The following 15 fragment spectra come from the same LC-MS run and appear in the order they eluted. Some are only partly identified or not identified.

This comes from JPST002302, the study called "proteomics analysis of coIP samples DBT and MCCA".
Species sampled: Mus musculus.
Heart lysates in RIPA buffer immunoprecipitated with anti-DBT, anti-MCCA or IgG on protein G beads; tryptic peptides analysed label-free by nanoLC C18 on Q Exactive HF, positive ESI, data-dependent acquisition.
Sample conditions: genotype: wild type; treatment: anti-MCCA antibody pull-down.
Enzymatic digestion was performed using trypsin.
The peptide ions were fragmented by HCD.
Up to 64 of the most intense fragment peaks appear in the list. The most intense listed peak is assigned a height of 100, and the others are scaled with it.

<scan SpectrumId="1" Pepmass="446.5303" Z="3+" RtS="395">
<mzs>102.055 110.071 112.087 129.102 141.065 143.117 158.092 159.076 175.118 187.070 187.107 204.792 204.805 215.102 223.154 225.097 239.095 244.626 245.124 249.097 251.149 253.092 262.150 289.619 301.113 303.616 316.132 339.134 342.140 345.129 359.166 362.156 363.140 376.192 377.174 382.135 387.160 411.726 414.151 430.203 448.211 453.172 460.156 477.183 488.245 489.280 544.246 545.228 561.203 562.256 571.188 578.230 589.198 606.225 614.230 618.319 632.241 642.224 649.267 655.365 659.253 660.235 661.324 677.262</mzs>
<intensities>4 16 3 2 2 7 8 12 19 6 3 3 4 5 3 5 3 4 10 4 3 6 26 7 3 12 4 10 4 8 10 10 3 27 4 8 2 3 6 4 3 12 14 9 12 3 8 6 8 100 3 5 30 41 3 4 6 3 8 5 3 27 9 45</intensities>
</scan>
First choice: unassigned

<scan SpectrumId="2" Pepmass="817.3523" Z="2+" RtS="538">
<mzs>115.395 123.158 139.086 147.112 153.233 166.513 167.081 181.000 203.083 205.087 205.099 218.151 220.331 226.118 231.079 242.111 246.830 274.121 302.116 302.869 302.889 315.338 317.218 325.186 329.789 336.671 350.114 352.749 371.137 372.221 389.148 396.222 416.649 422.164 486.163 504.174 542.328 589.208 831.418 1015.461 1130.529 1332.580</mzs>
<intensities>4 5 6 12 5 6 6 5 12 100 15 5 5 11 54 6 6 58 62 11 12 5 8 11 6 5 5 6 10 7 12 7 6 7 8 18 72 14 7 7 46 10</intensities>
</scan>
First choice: [Acetyl]-MGASDPSDSSDPQVAK, good, 90%
Peaks accounted for: y1 +K (147.112), y2 +A (218.151), y3 +V (317.218), y5 +PQ (542.328), y8 +SSD (831.418), y11 +PSD (1130.529), y13 +SD (1332.580), b2 +[Acetyl]-MG (231.079), b3 +A (302.116), b4 +S (389.148), b5 +D (504.174), y10-H2O (1015.461), b4-H2O (371.137), b5-H2O (486.163), a2 (203.083), a3 (274.121), internal-PQ (226.118), internal-PQV (325.186), internal-PQVA (396.222), internal-PSDSSD (589.208)

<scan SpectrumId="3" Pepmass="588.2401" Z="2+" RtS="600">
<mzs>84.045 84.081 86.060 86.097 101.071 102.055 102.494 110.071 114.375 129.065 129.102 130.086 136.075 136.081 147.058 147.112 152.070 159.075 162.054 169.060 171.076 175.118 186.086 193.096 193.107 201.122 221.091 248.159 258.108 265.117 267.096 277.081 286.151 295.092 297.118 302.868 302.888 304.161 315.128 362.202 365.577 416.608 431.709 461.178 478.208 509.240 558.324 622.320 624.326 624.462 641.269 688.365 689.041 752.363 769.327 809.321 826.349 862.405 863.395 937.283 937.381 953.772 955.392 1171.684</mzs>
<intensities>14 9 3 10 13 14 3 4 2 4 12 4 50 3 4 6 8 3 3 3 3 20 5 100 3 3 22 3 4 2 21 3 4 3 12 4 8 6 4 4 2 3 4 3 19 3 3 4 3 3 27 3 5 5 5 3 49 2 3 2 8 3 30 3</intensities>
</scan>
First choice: GYEGQYC[Propionamide]ER, fair, 75% / something else, speculative, 25%
Peaks accounted for: y1 +R (175.118), y2 +E (304.161), y3 +C[Propionamide] (478.208), y4 +Y (641.269), y5 +Q (769.327), y6 +G (826.349), y7 +E (955.392), b2 +GY (221.091), y2-H2O (286.151), y3-NH3 (461.178), y6-NH3 (809.321), y7-H2O (937.381), a2 (193.096), internal-GQ (186.086), internal-EGQ-H2O (297.118), internal-EGQ (315.128), imm. E-H2O (84.045), imm. Q (101.071), imm. E (102.055), imm. Y (136.075)

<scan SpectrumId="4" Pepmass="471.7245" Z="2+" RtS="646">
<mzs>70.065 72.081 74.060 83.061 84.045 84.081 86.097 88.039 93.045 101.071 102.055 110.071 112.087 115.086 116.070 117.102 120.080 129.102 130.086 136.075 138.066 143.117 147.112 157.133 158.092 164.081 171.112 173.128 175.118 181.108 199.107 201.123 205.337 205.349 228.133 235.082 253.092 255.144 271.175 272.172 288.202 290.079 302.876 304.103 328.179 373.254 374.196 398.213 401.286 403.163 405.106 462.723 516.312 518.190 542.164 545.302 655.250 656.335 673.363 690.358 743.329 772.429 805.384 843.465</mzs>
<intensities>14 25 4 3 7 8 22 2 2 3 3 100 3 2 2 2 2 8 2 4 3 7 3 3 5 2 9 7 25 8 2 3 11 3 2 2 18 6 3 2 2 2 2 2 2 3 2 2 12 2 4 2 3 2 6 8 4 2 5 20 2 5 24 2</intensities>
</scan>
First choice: HDC[Propionamide]DLLR, good, 90%
Peaks accounted for: y1 +R (175.118), y2 +L (288.202), y3 +L (401.286), y4 +D (516.312), y5 +C[Propionamide] (690.358), y6 +D (805.384), b2 +HD (253.092), b4 +C[Propionamide]D (542.164), b5 +L (655.250), y1-NH3 (158.092), y2-NH3 (271.175), b2-H2O (235.082), parent-H2O++ (462.723), internal-DC[Propionamide] (290.079), internal-C[Propionamide]DL (403.163), internal-DC[Propionamide]D (405.106), internal-DC[Propionamide]DL (518.190), imm. L/I (86.097), imm. D (88.039), imm. H (110.071), imm. R-NH3 (112.087)

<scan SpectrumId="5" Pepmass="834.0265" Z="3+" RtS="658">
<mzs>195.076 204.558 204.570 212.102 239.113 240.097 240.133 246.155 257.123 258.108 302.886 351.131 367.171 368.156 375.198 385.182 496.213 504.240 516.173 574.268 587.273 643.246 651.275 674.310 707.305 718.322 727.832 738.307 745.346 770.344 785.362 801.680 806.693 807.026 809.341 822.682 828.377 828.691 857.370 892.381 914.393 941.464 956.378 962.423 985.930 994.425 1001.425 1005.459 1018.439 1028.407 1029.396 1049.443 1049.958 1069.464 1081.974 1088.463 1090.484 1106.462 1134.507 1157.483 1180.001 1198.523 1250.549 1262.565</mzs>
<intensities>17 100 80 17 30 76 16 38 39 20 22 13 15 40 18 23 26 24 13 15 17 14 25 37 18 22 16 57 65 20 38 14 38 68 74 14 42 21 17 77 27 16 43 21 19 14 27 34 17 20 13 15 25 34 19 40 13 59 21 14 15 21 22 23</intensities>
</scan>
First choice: QQQQM[Oxidation]EQEKQELMASM[Dioxidation]EEAR, tentative, 50% / QQQQM[Oxidation]EQEKQELM[Dioxidation]ASMEEAR, speculative, 35% / something else, speculative, 15%
Peaks accounted for (best match): y2 +AR (246.155), y3 +E (375.198), y4 +E (504.240), y8 (956.378), y9 +L (1069.464), y12++ +KQE (727.832), y16++ (994.425), b2 +QQ (257.123), b3 +Q (385.182), y16-CH4SO++ (962.423), y17-H2O++ (1049.443), b2-H2O (239.113), b2-NH3 (240.097), b3-H2O (367.171), b3-NH3 (368.156), b4-NH3 (496.213), b5-NH3 (643.246), b8-H2O (1028.407), b8-NH3 (1029.396), b9-NH3 (1157.483), b11-H2O++ (707.305)

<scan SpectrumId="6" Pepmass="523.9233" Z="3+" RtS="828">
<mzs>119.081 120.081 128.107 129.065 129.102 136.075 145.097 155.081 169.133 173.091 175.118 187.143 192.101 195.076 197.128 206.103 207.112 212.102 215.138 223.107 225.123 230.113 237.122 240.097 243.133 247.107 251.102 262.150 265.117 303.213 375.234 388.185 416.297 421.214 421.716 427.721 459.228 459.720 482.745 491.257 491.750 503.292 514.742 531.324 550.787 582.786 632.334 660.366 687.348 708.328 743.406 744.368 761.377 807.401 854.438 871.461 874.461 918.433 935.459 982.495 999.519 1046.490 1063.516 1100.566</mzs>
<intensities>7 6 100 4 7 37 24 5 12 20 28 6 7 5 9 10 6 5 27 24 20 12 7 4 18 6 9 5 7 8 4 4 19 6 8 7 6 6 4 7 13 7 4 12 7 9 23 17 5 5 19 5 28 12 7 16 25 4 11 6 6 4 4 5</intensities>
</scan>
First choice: [Acetyl]-LSYTQQM[Oxidation]EDLKR, good, 85% / something else, speculative, 15%
Peaks accounted for: y1 +R (175.118), y2 +K (303.213), y3 +L (416.297), y4 +D (531.324), y5 +E (660.366), y6 +M[Oxidation] (807.401), y7 +Q (935.459), y8 +Q (1063.516), y9++ +T (582.786), b2 +[Acetyl]-LS (243.133), y6-CH4SO (743.406), y7-CH4SO (871.461), y7-NH3 (918.433), y7-H2O++ (459.228), y7-NH3++ (459.720), y8-CH4SO (999.519), y8-NH3 (1046.490), y9-CH4SO (1100.566), y9-CH4SO++ (550.787), b2-H2O (225.123), b3-H2O (388.185), a1 (128.107), a2 (215.138), internal-TQ-H2O (212.102), internal-SY-CO (223.107), internal-TQ (230.113), internal-YT-CO (237.122), internal-YT-H2O (247.107), internal-SY (251.102), internal-YT (265.117), imm. Y (136.075)

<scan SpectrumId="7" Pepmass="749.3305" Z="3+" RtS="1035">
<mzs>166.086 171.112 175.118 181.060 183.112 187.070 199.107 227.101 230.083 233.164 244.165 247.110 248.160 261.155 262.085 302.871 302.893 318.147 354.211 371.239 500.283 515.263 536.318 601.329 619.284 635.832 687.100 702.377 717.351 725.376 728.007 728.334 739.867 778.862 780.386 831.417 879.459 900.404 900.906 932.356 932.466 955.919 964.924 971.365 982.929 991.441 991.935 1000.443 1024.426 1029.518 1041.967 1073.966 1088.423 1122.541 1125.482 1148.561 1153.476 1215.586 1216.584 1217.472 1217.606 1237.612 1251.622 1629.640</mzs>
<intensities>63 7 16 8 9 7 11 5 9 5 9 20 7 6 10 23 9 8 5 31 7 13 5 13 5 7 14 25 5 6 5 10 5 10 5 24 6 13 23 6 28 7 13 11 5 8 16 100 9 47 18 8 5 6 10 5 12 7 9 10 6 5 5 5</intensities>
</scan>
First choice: VM[Oxidation]AENEYGVGEPTETTEPVR and a sodium ion in place of a proton (+21.982 Da), position not fixed by the fragments, good, 90%
Peaks accounted for: y1 +R (175.118), y3 +PV (371.239), y4 +E (500.283), y5 +T (601.329), y6 +T (702.377), y7 +E (831.417), y8 +T (932.466), y9 +P (1029.518), y9++ (515.263), y11 +GE (1215.586), y16++ (900.404), y17++ +E (964.924), y18++ +A (1000.443), y19++ +M[Oxidation] (1073.966), b2 +VM[Oxidation] (247.110), b3 +A (318.147), b10 (1088.423), b11 +E (1217.472), y3-NH3 (354.211), y17-H2O++ (955.919), y18-H2O++ (991.441), y18-NH3++ (991.935), y19-CH4SO++ (1041.967), b2-CH4SO (183.112), b10-CH4SO (1024.426), b11-CH4SO (1153.476), internal-PT-CO (171.112), internal-GE (187.070), internal-PT (199.107), internal-EP (227.101), y16++ isotope (900.906), y11 isotope (1216.584)

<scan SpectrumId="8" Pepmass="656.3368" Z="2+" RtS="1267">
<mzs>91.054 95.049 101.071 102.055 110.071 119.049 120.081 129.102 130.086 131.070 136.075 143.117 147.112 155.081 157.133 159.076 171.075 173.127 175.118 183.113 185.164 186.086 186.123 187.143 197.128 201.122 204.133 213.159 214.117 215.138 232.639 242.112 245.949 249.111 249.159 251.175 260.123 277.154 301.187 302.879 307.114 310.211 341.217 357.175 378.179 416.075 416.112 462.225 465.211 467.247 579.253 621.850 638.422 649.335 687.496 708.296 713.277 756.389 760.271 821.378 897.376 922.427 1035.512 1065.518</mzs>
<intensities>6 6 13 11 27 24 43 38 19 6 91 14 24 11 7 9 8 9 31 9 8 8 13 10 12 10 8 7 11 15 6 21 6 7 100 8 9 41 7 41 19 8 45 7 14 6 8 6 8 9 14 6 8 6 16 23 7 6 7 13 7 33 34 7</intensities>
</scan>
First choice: YILTLENSC[Propionamide]GK, good, 90%
Peaks accounted for: y1 +K (147.112), y2 +G (204.133), y3 +C[Propionamide] (378.179), y4 +S (465.211), y5 +N (579.253), y6 +E (708.296), y7 +L (821.378), y8 +T (922.427), y9 +L (1035.512), b2 +YI (277.154), y1-H2O (129.102), y1-NH3 (130.086), y2-H2O (186.123), a2 (249.159), internal-LEN (357.175), imm. E (102.055), imm. Y (136.075)

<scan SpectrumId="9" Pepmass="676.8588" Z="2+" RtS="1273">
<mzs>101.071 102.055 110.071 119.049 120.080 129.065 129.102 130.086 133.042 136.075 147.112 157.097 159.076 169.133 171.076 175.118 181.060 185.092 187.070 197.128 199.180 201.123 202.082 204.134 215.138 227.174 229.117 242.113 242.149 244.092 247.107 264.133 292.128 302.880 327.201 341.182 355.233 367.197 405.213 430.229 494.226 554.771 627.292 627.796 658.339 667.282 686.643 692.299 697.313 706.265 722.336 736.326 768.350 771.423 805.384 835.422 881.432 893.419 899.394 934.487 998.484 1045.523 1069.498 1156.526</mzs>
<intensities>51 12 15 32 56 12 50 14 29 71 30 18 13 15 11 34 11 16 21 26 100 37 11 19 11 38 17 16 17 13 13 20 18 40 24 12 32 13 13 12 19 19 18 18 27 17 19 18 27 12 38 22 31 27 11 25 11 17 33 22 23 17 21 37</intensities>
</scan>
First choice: IIQYIVEM[Oxidation]Q[Deamidated]AK, good, 95%
Peaks accounted for: y1 +K (147.112), y4 +M[Oxidation]Q[Deamidated]A (494.226), y6 +VE (722.336), y7 +I (835.422), y8 +Y (998.484), b2 +II (227.174), b3 +Q (355.233), y1-H2O (129.102), y1-NH3 (130.086), y2-NH3 (201.123), y4-CH4SO (430.229), y6-CH4SO (658.339), y7-CH4SO (771.423), y8-CH4SO (934.487), y9-H2O++ (554.771), a2 (199.180), internal-IQY (405.213), imm. Q (101.071), imm. E (102.055), imm. Y (136.075)

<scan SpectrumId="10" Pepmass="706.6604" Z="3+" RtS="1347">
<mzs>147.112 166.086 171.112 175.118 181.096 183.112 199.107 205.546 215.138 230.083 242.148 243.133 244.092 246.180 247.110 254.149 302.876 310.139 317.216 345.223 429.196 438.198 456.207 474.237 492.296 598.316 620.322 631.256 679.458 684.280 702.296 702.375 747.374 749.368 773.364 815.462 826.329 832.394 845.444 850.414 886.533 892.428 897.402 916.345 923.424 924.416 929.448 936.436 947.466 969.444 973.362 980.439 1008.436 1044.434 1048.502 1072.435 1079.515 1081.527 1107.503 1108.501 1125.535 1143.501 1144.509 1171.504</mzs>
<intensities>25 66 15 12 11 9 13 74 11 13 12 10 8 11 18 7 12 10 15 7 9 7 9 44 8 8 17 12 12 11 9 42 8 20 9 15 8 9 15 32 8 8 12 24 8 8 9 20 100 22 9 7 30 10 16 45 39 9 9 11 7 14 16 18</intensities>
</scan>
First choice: VM[Oxidation]AENEFGVGVPTETSDAVK, carrying a sodium ion in place of a proton (+21.982 Da) at an undetermined site, good, 90%
Peaks accounted for: y1 +K (147.112), y2 +V (246.180), y3 +A (317.216), y6 +TSD (620.322), y7 +E (749.368), y8 +T (850.414), y9 +P (947.466), y9++ (474.237), y18++ (936.436), b2 +VM[Oxidation] (247.110), b8 (916.345), b10 +VG (1072.435), b11 +V (1171.504), y9-H2O (929.448), b2-CH4SO (183.112), b3-CH4SO (254.149), b10-CH4SO (1008.436), b11-CH4SO (1107.503), a10 (1044.434), a11 (1143.501), internal-PTET (429.196), internal-PTETSD (631.256), b11-CH4SO isotope (1108.501), a11 isotope (1144.509)

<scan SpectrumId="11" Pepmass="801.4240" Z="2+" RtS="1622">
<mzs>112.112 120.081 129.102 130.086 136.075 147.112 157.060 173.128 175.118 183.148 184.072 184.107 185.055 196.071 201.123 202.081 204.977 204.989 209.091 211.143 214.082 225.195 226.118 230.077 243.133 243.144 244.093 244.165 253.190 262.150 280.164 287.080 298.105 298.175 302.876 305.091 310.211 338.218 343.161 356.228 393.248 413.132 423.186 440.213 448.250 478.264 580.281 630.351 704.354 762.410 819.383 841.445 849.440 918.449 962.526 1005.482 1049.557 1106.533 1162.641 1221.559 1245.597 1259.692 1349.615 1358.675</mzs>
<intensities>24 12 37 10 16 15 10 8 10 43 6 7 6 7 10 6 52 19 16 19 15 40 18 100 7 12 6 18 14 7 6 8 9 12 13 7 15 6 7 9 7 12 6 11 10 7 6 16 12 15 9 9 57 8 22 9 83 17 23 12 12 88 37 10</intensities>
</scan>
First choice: NN[Deamidated]LPISISSNISVSR, good, 85% / N[Deamidated]NLPISISSNISVSR, speculative, 15%
Peaks accounted for (best match): y1 +R (175.118), y2 +S (262.150), y4 +SV (448.250), y7 +SNI (762.410), y8 +S (849.440), y9 +I (962.526), y10 +S (1049.557), y11 +I (1162.641), y12 +P (1259.692), y12++ (630.351), b2 +NN[Deamidated] (230.077), b3 +L (343.161), b4 +P (440.213), b4-NH3 (423.186), a2 (202.081), internal-PIS-H2O (280.164), internal-PIS (298.175)

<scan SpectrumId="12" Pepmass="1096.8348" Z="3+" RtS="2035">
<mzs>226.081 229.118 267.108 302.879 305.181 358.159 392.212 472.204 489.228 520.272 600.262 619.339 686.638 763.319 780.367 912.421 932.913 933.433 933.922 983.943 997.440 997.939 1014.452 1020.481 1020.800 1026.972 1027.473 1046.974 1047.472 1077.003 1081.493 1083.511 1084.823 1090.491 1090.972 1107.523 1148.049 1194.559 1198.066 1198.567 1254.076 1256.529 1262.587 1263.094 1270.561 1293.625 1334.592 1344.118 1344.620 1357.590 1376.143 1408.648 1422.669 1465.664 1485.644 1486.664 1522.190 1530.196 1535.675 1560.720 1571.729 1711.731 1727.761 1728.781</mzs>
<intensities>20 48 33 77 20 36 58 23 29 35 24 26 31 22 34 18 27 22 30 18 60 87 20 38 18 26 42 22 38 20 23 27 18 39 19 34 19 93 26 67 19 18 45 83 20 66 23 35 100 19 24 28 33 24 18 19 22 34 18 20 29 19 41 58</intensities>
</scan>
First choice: unidentified

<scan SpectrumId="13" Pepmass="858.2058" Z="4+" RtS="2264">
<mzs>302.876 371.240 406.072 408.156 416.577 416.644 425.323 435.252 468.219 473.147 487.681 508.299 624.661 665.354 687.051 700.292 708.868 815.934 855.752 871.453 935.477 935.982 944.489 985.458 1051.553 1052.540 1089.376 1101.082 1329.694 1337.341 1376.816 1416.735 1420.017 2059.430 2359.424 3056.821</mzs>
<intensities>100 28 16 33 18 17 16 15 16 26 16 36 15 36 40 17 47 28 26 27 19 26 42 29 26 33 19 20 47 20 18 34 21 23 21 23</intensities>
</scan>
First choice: VVSGSGTQEASILVTIQQ[Deamidated]TLSPSHSQSVVHPVR, tentative, 45% / VVSGSGTQEASILVTIQ[Deamidated]QTLSPSHSQSVVHPVR, tentative, 45%
Peaks accounted for (best match): y3 +PVR (371.240), y4 +H (508.299), y12 (1329.694), y12++ (665.354), y13 +S (1416.735), y13++ (708.868), y15++ +TL (815.934), y17++ +QQ[Deamidated] (944.489), y19++ +TI (1051.553), y20++ +V (1101.082), y16-H2O++ (871.453), y17-H2O++ (935.477), y17-NH3++ (935.982), b11-H2O (985.458)

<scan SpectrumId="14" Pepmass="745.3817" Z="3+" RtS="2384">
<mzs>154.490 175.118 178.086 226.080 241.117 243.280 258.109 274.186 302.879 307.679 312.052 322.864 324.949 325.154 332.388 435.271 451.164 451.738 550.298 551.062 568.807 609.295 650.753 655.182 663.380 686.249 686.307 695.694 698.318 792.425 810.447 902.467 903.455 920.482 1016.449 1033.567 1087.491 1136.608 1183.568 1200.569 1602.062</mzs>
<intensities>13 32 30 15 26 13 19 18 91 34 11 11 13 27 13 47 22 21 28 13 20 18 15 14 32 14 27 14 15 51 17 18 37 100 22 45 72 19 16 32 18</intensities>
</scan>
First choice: no confident match

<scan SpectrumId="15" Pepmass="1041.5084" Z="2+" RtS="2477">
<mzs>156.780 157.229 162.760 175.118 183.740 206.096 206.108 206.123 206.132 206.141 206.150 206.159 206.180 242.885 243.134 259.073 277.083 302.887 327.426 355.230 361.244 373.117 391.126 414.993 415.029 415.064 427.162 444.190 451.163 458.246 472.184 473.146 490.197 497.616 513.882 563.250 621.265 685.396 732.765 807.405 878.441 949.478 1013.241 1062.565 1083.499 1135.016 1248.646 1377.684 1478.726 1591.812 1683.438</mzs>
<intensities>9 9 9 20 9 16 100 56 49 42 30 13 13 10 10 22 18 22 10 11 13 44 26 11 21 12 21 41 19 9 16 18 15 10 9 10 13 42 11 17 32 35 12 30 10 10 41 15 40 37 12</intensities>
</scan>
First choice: EM[Oxidation]NVLTEWLAATDTELTK isolated at M+1, firm, 99%
Peaks accounted for: y3 +LTK (361.244), y7 (807.405), y8 +A (878.441), y9 +A (949.478), y10 +L (1062.565), y11 +W (1248.646), y12 +E (1377.684), y13 +T (1478.726), y14 +L (1591.812), b2 +EM[Oxidation] (277.083), b3 +N (391.126), b4 +V (490.197), b2-H2O (259.073), b3-H2O (373.117), b4-H2O (472.184)